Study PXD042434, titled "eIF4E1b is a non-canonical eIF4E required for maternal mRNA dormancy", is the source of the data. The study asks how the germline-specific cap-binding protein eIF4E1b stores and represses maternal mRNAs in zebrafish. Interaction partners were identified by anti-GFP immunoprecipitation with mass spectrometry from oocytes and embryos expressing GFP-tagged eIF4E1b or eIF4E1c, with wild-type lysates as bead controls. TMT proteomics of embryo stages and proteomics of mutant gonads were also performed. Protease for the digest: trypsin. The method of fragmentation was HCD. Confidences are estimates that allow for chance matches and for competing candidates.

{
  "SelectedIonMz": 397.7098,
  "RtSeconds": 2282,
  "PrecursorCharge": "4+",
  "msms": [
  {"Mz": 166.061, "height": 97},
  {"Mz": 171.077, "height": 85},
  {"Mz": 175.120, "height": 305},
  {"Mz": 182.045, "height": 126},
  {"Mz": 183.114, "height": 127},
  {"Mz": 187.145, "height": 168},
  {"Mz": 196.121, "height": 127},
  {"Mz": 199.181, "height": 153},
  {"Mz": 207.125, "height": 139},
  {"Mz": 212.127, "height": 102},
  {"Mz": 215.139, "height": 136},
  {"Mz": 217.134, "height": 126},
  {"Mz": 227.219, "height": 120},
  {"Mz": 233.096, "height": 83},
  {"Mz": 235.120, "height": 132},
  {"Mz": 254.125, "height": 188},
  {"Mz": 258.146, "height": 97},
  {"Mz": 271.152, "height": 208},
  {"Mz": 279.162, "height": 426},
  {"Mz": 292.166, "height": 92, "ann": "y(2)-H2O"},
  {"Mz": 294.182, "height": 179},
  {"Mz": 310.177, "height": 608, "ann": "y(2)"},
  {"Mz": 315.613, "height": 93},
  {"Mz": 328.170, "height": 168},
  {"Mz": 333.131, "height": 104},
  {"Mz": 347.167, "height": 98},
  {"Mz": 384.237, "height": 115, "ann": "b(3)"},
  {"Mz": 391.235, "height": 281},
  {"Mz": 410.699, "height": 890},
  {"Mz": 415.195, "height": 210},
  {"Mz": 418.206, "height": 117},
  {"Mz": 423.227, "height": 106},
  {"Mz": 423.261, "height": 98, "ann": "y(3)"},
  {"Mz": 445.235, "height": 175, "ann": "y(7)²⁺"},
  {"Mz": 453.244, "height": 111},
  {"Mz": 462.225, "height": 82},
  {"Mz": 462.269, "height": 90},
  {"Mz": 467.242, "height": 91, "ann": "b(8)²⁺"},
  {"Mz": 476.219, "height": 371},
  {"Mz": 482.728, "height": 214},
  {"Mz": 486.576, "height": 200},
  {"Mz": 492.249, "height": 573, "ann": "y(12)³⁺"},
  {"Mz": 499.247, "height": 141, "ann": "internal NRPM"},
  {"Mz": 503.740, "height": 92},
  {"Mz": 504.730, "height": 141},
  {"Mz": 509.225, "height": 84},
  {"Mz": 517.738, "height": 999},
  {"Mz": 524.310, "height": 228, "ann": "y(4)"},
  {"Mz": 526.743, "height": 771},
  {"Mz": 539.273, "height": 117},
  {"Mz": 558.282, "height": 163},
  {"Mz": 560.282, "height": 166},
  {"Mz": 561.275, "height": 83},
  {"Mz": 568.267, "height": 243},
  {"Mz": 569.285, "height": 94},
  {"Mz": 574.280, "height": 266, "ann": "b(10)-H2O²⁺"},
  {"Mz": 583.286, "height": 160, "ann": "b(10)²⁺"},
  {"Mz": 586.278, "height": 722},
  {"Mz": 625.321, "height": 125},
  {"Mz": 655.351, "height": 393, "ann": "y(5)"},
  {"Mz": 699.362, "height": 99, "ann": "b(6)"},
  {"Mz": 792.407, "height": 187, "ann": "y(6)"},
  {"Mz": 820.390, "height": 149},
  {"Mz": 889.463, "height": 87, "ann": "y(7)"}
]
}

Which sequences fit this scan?
LNRPMSPHMTIYK [0.99]

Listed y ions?
y2, y3, y4, y5, y6, y7 and y12.

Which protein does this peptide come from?
Succinate dehydrogenase cytochrome b560 subunit, mitochondrial (sdhc, B0S5Q2), residues 48 to 60.